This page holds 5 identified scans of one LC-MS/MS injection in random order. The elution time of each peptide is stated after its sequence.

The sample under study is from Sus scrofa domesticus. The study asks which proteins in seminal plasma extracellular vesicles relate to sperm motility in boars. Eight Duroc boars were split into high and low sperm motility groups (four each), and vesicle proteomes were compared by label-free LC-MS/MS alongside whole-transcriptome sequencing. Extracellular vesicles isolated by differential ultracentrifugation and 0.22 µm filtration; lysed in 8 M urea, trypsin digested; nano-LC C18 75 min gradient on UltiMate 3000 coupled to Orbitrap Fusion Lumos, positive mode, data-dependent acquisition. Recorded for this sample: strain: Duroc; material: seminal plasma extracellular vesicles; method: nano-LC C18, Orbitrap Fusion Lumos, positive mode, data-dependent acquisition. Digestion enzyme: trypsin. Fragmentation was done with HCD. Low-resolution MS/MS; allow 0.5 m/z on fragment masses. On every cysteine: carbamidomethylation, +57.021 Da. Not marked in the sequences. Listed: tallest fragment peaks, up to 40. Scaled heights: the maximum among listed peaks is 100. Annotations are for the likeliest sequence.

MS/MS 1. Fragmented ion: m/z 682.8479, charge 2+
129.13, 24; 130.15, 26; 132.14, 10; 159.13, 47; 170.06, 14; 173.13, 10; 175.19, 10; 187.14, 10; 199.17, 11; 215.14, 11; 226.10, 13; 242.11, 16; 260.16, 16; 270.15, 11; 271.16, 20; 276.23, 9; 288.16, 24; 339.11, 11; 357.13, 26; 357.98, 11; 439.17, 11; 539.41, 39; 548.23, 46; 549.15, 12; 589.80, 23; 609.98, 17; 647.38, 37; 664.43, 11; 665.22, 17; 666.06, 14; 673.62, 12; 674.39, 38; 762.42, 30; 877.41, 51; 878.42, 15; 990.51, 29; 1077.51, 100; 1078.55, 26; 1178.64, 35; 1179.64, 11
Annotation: 175.19 y1; 276.23 y2; 548.23 y5; 647.38 y6; 762.42 y7; 877.41 y8; 439.17 y8²⁺; 990.51 y9; 1077.51 y10; 539.41 y10²⁺; 1178.64 y11; 589.80 y11²⁺; 288.16 b2; 270.15 b2-H2O; 357.13 b3-H2O; 260.16 a2; 549.15 y5 M+1; 878.42 y8 M+1; 1078.55 y10 M+1; 1179.64 y11 M+1
Ranked matches: {"WTSIDDVGSKTR": "99%"}
RT (min): 23.5

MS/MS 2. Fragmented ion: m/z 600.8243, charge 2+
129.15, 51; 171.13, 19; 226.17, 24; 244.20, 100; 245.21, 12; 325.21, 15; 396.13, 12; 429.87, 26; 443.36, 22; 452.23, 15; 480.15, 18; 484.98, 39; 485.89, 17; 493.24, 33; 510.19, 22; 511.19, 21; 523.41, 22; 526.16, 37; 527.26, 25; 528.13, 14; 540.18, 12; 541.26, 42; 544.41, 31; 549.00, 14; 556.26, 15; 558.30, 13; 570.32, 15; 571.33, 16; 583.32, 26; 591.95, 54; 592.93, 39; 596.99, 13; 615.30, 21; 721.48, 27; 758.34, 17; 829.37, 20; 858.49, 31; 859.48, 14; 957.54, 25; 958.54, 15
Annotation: 244.20 y2; 443.36 y4; 558.30 y5; 721.48 y6; 858.49 y7; 429.87 y7²⁺; 544.41 y9²⁺; 480.15 b4; 758.34 b6; 829.37 b7; 957.54 b8; 129.15 y1-H2O; 226.17 y2-H2O; 484.98 y8-H2O²⁺; 325.21 b3-H2O; 452.23 a4; 591.95 p-H2O²⁺; 859.48 y7 M+1; 958.54 b8 M+1
Ranked matches: {"LTQHYDAKPK": "99%"}
RT (min): 8.7

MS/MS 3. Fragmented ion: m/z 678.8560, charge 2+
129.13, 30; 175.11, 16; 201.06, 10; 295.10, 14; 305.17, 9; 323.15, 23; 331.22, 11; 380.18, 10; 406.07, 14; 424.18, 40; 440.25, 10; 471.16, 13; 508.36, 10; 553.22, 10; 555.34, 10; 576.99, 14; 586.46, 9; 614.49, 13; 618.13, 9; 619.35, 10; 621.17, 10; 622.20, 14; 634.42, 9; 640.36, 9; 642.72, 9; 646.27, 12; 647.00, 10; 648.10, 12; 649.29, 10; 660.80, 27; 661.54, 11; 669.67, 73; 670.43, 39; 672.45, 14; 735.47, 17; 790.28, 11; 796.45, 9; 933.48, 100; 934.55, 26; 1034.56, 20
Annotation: 175.11 y1; 440.25 y4; 735.47 y7; 933.48 y9; 1034.56 y10; 586.46 y11²⁺; 129.13 b2; 323.15 b4; 424.18 b5; 622.20 b7; 305.17 b4-H2O; 295.10 a4; 669.67 p-H2O²⁺; 934.55 y9 M+1
Ranked matches: {"AGGHTPTPPTPAPR": "99%"}
RT (min): 13.6

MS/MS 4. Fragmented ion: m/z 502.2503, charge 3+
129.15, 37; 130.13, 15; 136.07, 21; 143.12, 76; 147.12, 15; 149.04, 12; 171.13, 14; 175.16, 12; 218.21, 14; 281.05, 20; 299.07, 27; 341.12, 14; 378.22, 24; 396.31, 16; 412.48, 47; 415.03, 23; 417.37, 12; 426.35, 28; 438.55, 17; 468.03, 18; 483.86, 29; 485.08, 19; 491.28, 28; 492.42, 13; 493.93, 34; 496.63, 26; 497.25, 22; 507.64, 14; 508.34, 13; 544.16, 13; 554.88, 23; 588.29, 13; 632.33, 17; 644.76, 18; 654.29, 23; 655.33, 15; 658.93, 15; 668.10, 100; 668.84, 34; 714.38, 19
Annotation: 147.12 y1; 218.21 y2; 378.22 y3; 491.28 y4; 654.29 y5; 396.31 y6²⁺; 497.25 y8²⁺; 668.10 y11²⁺; 171.13 b2; 714.38 b7; 426.35 b8²⁺; 507.64 b9²⁺; 129.15 y1-H2O; 417.37 b8-H2O²⁺; 143.12 a2; 136.07 Y immonium
Ranked matches: {"GLGQRSDHYICAK": "99%"}
RT (min): 14.7

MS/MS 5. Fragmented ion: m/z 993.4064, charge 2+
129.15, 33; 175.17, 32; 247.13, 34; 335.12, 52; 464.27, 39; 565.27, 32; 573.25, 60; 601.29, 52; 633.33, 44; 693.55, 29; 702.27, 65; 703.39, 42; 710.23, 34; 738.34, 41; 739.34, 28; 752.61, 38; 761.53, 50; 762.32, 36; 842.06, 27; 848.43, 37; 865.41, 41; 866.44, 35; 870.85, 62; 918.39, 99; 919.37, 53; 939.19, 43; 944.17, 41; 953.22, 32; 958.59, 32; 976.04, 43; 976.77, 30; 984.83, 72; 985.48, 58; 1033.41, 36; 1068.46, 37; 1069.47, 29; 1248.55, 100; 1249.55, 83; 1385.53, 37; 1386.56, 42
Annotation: 175.17 y1; 335.12 y2; 565.27 y4; 702.27 y5; 918.39 y7; 1033.41 y8; 1248.55 y10; 1385.53 y11; 693.55 y11²⁺; 842.06 y13²⁺; 247.13 b2; 601.29 b5; 738.34 b6; 1068.46 b9; 573.25 a5; 464.27 b4 or y3; 919.37 y7 M+1; 1069.47 b9 M+1; 1249.55 y10 M+1
Ranked matches: {"FVGCHHSQDSEHTECR": "99%"}
RT (min): 8.5